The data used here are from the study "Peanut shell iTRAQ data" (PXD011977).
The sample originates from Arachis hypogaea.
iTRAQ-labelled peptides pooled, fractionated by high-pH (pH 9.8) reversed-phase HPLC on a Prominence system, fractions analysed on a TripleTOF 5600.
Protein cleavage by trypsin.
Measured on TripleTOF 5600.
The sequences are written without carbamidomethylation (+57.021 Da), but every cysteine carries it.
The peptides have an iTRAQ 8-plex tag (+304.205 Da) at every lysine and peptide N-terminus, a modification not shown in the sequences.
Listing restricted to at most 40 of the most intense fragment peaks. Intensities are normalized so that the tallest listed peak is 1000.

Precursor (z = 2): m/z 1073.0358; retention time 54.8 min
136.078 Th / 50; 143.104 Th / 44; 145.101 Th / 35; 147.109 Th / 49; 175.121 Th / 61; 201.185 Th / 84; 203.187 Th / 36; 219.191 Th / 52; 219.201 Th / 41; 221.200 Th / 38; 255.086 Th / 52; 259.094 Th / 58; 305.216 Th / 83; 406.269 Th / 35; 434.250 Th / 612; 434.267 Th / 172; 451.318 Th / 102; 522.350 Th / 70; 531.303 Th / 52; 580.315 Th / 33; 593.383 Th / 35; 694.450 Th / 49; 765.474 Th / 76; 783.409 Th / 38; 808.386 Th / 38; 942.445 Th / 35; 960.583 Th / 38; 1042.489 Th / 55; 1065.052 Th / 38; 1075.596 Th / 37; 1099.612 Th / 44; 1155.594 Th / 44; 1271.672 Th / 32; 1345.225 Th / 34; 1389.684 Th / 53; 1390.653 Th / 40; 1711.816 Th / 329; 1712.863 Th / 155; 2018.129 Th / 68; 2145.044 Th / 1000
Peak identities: y1 +R (175.121) | y4 +EYI (580.315) | y8 (1042.489) | y9 +L (1155.594) | y11 +SF (1389.684) | y14 +PPQ (1711.816) | b1 +E (434.250) | b2 +P (531.303) | a1 (406.269) | Imm-Y (136.078) | tag ion (305.216)
ID: EPPQSFLTTMEEYIR (prob. 99%)
Modifications: only the fixed ones
Molecular formula: C89[13C]7H149N22[15N]O30S
Calculated mass: 2144.0767 Da
Explained intensity: 35%
Bonds covered: 7 of 14